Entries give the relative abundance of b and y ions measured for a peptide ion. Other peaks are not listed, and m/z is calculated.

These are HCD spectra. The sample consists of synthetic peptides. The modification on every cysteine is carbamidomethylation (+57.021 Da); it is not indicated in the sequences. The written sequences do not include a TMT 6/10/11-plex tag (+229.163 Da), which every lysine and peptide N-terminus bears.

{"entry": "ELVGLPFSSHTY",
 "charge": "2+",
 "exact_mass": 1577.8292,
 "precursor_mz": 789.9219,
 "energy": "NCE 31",
 "mz": [182.081, 283.129, 359.213, 420.188, 472.297, 507.220, 571.365, 594.252, 628.387, 648.861, 699.385, 741.471, 838.373, 838.524, 951.457, 985.592, 1008.479, 1072.624, 1107.547, 1159.656, 1220.631, 1296.715],
 "i": [1, 4, 9, 11, 10, 4, 16, 5, 29, 15, 34, 100, 18, 3, 1, 16, 4, 16, 2, 34, 1, 1],
 "assignment": ["y1", "y2", "b1", "y3", "b2", "y4", "b3", "y5", "b4", "b10²⁺", "b11²⁺", "b5", "y7", "b6", "y8", "b7", "y9", "b8", "y10", "b9", "y11", "b10"]}

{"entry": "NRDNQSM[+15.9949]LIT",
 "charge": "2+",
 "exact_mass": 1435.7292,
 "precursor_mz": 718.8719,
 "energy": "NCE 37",
 "mz": [120.066, 233.150, 344.213, 429.225, 472.741, 546.259, 580.301, 602.801, 615.341, 659.343, 729.384, 857.443, 944.475, 1091.510, 1204.594],
 "i": [3, 9, 2, 8, 32, 100, 2, 57, 11, 22, 2, 2, 3, 4, 3],
 "assignment": ["y1", "y2", "b1", "b5²⁺", "b6²⁺", "b7²⁺", "y5", "b8²⁺", "b3", "b9²⁺", "b4", "b5", "b6", "b7", "b8"]}

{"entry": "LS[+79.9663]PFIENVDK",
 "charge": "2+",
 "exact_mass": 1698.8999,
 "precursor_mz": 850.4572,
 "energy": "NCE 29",
 "mz": [343.254, 376.276, 491.303, 510.253, 590.371, 595.835, 704.414, 754.374, 833.457, 867.458, 946.541, 996.500, 1093.609, 1110.543, 1190.662, 1209.612, 1324.639, 1357.660],
 "i": [27, 87, 15, 55, 7, 1, 19, 8, 29, 15, 11, 6, 3, 2, 100, 2, 14, 2],
 "assignment": ["b1", "y1", "y2", "b2", "y3", "y8²⁺", "y4", "b4", "y5", "b5", "y6", "b6", "y7", "b7", "y8", "b8", "b9", "y9"]}

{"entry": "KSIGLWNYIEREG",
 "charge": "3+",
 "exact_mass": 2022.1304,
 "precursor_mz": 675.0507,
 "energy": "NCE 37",
 "mz": [294.218, 337.734, 361.183, 394.276, 422.786, 479.328, 490.226, 572.368, 587.428, 603.310, 629.390, 710.921, 766.373, 787.544, 831.985, 844.566, 880.416, 957.650, 1066.495, 1179.579, 1236.601, 1257.772, 1349.685, 1436.717],
 "i": [13, 36, 28, 30, 58, 58, 14, 33, 6, 20, 100, 40, 26, 4, 9, 12, 35, 8, 29, 6, 25, 4, 4, 6],
 "assignment": ["b1²⁺", "b2²⁺", "y3", "b3²⁺", "b4²⁺", "b5²⁺", "y4", "b6²⁺", "b1", "y5", "b7²⁺", "b8²⁺", "y6", "b3", "b10²⁺", "b4", "y7", "b5", "y8", "y9", "y10", "b7", "y11", "y12"]}

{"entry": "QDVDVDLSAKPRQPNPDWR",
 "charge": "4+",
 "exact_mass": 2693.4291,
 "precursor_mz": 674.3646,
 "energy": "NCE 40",
 "mz": [175.119, 358.229, 361.198, 473.256, 572.324, 573.278, 583.297, 595.009, 598.671, 687.351, 708.060, 740.411, 765.432, 778.753, 779.743, 784.374, 786.419, 797.444, 840.960, 897.502, 901.446, 912.432, 955.016, 956.039, 1004.565, 1014.531, 1062.063, 1101.562, 1169.111],
 "i": [16, 6, 100, 21, 7, 2, 2, 2, 8, 31, 2, 1, 7, 18, 4, 6, 4, 1, 3, 4, 24, 2, 2, 1, 2, 2, 2, 1, 1],
 "assignment": ["y1", "b1", "y2", "b2", "b3", "y4", "y9²⁺", "b12³⁺", "y13³⁺", "b4", "b15³⁺", "b16³⁺", "b10²⁺", "b17³⁺", "y18³⁺", "y6", "b5", "y11²⁺", "y12²⁺", "y13²⁺", "b6", "y7", "y14²⁺", "b13²⁺", "b14²⁺", "b7", "y16²⁺", "b8", "y18²⁺"]}

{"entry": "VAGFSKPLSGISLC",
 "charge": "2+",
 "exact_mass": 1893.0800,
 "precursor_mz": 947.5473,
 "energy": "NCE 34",
 "mz": [179.048, 292.133, 329.239, 379.165, 400.276, 457.297, 573.358, 604.366, 629.900, 636.302, 673.416, 691.398, 701.927, 758.469, 801.985, 846.439, 858.527, 1048.656, 1203.697, 1258.792, 1290.729, 1345.824, 1402.846, 1494.819, 1515.930, 1565.856, 1602.962],
 "i": [19, 8, 37, 4, 20, 9, 2, 13, 24, 2, 23, 7, 54, 72, 100, 17, 52, 18, 4, 5, 6, 3, 3, 6, 3, 11, 2],
 "assignment": ["y1", "y2", "b1", "y3", "b2", "b3", "b7²⁺", "b4", "b8²⁺", "y6", "b9²⁺", "b5", "b10²⁺", "b11²⁺", "b12²⁺", "y8", "b13²⁺", "b6", "y9", "b8", "y10", "b9", "b10", "y12", "b11", "y13", "b12"]}

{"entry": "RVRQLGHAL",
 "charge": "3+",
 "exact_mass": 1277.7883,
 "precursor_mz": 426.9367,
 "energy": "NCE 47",
 "mz": [132.102, 193.639, 203.139, 321.224, 385.253, 386.271, 441.795, 470.306, 485.340, 641.441, 939.605],
 "i": [100, 20, 20, 75, 39, 23, 63, 83, 16, 9, 20],
 "assignment": ["y1", "b1²⁺", "y2", "b3²⁺", "b4²⁺", "b1", "b5²⁺", "b6²⁺", "b2", "b3", "b6"]}

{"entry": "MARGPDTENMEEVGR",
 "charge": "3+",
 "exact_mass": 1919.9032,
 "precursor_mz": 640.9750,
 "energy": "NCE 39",
 "mz": [175.119, 232.140, 294.678, 295.151, 323.189, 331.209, 361.211, 371.715, 429.229, 432.248, 460.251, 479.753, 544.274, 588.349, 589.294, 601.295, 645.370, 666.816, 720.334, 731.337, 742.423, 780.857, 795.858, 834.377, 857.450, 873.903, 963.420, 1064.468, 1087.540, 1179.495, 1201.583, 1276.547, 1333.569, 1461.666],
 "i": [84, 33, 27, 1, 6, 62, 45, 5, 100, 37, 42, 7, 28, 3, 27, 83, 2, 18, 29, 25, 3, 2, 9, 30, 13, 3, 14, 36, 5, 8, 11, 10, 12, 2],
 "assignment": ["y1", "y2", "b3²⁺", "y5²⁺", "b4²⁺", "y3", "b1", "b5²⁺", "b6²⁺", "b2", "y4", "b7²⁺", "b8²⁺", "b3", "y5", "b9²⁺", "b4", "b10²⁺", "y6", "b11²⁺", "b5", "y14²⁺", "b12²⁺", "y7", "b6", "b14²⁺", "y8", "y9", "b8", "y10", "b9", "y11", "y12", "b11"]}

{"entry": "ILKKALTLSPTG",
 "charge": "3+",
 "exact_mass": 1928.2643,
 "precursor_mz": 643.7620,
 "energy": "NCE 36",
 "mz": [177.087, 274.140, 343.254, 361.172, 407.302, 456.338, 585.931, 621.449, 677.991, 728.515, 785.057, 794.016, 828.573],
 "i": [16, 100, 8, 21, 2, 3, 10, 19, 29, 64, 45, 3, 85],
 "assignment": ["y2", "y3", "b1", "y4", "b3²⁺", "b2", "b4²⁺", "b5²⁺", "b6²⁺", "b7²⁺", "b8²⁺", "y11²⁺", "b9²⁺"]}

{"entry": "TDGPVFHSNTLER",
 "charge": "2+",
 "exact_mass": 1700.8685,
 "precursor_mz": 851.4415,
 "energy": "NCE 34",
 "mz": [175.119, 331.218, 446.245, 492.261, 503.266, 535.777, 600.319, 628.823, 632.336, 643.322, 699.387, 719.368, 764.386, 846.456, 856.427, 983.515, 1003.496, 1199.617, 1256.638, 1371.665, 1527.764],
 "i": [41, 15, 100, 11, 18, 9, 9, 7, 6, 7, 26, 13, 11, 24, 19, 14, 18, 9, 91, 21, 12],
 "assignment": ["y1", "b1", "b2", "b7²⁺", "b3", "b8²⁺", "b4", "y11²⁺", "y5", "b10²⁺", "b5", "y6", "b12²⁺", "b6", "y7", "b7", "y8", "y10", "y11", "y12", "b12"]}

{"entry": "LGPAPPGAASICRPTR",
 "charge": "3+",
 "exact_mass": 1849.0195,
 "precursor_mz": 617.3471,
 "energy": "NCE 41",
 "mz": [175.119, 265.164, 276.167, 343.254, 373.219, 400.276, 445.237, 480.756, 497.328, 516.274, 529.320, 544.785, 568.366, 593.311, 641.838, 677.356, 689.351, 725.883, 739.411, 754.394, 802.435, 819.493, 889.467, 890.530, 960.504, 1031.542, 1088.563, 1185.616, 1282.668, 1353.706],
 "i": [24, 1, 1, 27, 18, 54, 1, 2, 8, 2, 2, 2, 100, 18, 31, 3, 2, 4, 1, 12, 2, 5, 2, 3, 2, 3, 2, 6, 3, 1],
 "assignment": ["y1", "y4²⁺", "y2", "b1", "y3", "b2", "y7²⁺", "y8²⁺", "b3", "y9²⁺", "y4", "y10²⁺", "b4", "y11²⁺", "y12²⁺", "y13²⁺", "y5", "y14²⁺", "b13²⁺", "y15²⁺", "y6", "b7", "y7", "b8", "y8", "y9", "y10", "y11", "y12", "y13"]}

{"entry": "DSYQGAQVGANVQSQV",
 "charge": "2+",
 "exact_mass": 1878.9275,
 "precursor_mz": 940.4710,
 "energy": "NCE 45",
 "mz": [118.086, 246.145, 345.197, 432.229, 595.292, 723.351, 780.373, 851.410, 979.468, 1078.537, 1135.558, 1320.638],
 "i": [5, 3, 69, 62, 70, 67, 100, 63, 53, 5, 8, 4],
 "assignment": ["y1", "y2", "b1", "b2", "b3", "b4", "b5", "b6", "b7", "b8", "b9", "b11"]}